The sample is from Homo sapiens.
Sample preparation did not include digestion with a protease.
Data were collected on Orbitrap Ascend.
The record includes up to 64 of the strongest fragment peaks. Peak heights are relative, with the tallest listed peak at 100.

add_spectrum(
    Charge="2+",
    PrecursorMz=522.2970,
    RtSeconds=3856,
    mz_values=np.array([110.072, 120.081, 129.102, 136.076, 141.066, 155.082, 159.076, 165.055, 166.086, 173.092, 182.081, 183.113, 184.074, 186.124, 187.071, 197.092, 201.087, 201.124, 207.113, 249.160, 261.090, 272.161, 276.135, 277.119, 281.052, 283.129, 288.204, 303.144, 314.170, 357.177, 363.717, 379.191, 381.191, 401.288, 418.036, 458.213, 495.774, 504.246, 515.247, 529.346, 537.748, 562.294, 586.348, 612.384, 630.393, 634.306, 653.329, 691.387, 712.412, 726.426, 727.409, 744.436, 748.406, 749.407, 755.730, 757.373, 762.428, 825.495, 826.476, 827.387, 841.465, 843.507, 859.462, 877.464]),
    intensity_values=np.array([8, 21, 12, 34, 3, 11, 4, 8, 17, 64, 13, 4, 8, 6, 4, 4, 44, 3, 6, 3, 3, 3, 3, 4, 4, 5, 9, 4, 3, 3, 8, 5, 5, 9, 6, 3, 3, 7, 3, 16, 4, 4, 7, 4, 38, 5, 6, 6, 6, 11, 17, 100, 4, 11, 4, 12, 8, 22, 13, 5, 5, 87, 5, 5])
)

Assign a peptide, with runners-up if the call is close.
AEVNTQLRL
Confidence in the match: 99%

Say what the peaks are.
288.204: y2+
401.288: y3+
529.346: y4+
630.393: y5+
744.436: y6+
843.507: y7+
201.087: b2+
515.247: b5+
612.384: y5-H2O+
726.426: y6-H2O+
727.409: y6-NH3+
363.717: y6-H2O++
825.495: y7-H2O+
826.476: y7-NH3+
173.092: a2+
272.161: a3+

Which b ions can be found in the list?
b2 and b5.

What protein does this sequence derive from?
Centrosome-associated protein CEP250 (CEP250, Q9BV73), residues 114 to 122.

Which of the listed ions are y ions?
y2, y3, y4, y5, y6 and y7.